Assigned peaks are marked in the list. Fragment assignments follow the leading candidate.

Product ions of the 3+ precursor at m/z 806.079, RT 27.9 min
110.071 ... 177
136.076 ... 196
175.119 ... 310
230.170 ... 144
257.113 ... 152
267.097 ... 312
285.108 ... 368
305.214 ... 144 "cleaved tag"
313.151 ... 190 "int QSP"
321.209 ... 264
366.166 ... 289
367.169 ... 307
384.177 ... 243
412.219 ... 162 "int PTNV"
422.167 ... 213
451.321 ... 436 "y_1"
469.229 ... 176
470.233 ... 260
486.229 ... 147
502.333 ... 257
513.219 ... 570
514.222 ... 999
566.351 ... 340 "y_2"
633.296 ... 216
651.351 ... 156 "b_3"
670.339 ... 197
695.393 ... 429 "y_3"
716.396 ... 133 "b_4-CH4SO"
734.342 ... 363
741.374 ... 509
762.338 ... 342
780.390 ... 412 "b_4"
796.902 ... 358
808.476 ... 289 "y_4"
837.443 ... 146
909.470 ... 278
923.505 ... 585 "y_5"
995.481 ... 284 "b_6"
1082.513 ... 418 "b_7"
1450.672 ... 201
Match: [TMTpro]-M[Oxidation]QAESQSPTNVDLEDK[TMTpro]
Chance of being right: 0.99
Alternatives: none
Formula: C88[13C]14H168N22[15N]4O38S; Monoisotopic mass: 2415.2085 Da; Explained intensity: 33%; Bonds covered: 9 of 15; Taxon: Mus musculus; Observed mass: 2415.215 Da

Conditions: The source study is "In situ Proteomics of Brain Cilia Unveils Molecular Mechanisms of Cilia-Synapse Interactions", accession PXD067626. Species: Mus musculus. Recorded for this sample: extract: streptavidin-enriched biotinylated proteins; fraction: fraction 2. Proteolysis: trypsin. Fragmentation = HCD.